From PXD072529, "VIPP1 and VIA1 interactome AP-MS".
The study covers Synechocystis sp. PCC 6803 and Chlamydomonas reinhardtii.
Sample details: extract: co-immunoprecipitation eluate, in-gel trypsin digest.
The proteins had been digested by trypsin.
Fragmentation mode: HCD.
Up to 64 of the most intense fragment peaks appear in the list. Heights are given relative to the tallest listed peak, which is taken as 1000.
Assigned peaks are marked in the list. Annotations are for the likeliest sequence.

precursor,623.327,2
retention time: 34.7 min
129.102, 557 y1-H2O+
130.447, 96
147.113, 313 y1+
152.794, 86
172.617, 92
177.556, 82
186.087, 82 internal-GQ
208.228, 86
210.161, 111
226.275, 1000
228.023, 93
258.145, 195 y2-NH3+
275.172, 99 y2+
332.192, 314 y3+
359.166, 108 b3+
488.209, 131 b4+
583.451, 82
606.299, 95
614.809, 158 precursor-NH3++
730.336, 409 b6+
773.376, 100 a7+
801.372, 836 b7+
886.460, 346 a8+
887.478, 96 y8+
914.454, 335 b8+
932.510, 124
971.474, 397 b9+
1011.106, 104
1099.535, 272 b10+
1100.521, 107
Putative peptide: RSDELEAIGQK - very strong, 99%
PTMs: none; Chemical formula: C51H88N16O20; Monoisotopic mass: 1244.6361 Da; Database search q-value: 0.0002; Residues whose order the peaks leave open: R1-D3, L5-E6